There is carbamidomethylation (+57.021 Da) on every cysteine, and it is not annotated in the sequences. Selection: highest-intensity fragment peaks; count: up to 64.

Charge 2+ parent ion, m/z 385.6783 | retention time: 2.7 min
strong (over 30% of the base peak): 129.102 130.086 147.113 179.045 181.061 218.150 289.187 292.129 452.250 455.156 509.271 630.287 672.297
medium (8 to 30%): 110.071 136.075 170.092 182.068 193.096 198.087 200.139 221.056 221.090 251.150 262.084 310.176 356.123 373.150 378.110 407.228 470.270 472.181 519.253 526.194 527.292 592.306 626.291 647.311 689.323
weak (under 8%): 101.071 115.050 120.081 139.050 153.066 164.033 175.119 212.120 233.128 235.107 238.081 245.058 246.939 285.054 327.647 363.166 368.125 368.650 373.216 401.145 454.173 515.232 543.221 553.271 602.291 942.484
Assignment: NM[Oxidation]GYAAK (0.99)
Modifications: oxidation on M2; Molecular formula: C32H51N9O11S; Calculated monoisotopic mass: 769.3429 Da; Explained intensity: 45%; Bond coverage: 5 of 6; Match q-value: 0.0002; Neutral mass: 769.342 Da; Order not shown by the fragments: N1-M2
Fragment annotation: y1-H2O at 129.10 | y1-NH3 at 130.09 | imm(Y) at 136.08 | y1 at 147.11 | b2-CH4SO at 198.09 | y2-H2O at 200.14 | y2 at 218.15 | b2-NH3 at 245.06 | b2 at 262.08 | y3 at 289.19 | int GYA at 292.13 | int GYAA at 363.17 | int M[Oxidation]GY at 368.13 | y4 at 452.25 | y5 at 509.27 | y6-CH4SO at 592.31

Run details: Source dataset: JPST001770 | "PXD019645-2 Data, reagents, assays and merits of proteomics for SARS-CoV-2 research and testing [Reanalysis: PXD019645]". Proteolytic enzyme: trypsin. The peptides were measured on Orbitrap Fusion Lumos.